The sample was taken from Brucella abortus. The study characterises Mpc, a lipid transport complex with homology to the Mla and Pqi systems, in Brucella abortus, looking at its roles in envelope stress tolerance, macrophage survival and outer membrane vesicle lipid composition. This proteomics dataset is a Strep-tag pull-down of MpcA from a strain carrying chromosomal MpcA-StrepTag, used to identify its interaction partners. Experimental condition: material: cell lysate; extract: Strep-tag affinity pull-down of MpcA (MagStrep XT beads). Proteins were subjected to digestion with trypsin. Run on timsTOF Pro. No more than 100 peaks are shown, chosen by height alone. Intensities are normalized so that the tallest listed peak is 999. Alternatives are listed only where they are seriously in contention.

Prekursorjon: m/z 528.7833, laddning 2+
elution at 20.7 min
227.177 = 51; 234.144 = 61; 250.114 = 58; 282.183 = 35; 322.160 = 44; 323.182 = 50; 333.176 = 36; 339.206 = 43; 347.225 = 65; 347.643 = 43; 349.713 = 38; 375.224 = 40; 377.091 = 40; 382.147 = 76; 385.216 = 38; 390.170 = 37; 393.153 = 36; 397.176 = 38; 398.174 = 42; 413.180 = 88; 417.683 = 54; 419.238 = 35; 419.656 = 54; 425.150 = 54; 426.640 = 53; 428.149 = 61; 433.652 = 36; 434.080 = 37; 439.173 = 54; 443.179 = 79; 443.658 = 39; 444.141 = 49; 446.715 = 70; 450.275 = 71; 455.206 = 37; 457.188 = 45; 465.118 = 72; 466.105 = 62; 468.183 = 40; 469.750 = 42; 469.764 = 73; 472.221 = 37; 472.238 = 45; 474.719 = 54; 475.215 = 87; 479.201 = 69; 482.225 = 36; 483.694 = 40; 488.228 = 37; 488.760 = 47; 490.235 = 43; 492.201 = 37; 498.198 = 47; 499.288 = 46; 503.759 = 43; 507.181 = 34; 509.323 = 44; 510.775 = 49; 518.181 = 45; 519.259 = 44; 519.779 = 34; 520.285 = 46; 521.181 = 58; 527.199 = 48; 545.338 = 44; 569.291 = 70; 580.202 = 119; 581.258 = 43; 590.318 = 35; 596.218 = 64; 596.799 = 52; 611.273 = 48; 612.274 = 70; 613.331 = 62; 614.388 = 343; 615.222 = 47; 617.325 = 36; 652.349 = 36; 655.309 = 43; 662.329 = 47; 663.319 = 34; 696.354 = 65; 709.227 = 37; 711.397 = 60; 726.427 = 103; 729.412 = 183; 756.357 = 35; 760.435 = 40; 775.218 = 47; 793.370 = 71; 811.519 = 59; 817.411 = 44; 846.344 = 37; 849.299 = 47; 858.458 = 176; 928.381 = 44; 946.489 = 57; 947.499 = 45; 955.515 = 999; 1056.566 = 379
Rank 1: TPEDPALSVK [99%]
Precursor error: +2.0 ppm; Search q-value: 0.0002; Observed mass: 1055.552 Da
Ion assignments:
m/z 614.388: y6
m/z 729.412: y7
m/z 858.458: y8
m/z 955.515: y9
m/z 443.179: b4
m/z 611.273: b6
m/z 711.397: y7-18
m/z 469.750: y9-17^2+
m/z 793.370: b8-18
m/z 519.779: p-18^2+
m/z 1056.566: p
m/z 282.183: internal PAL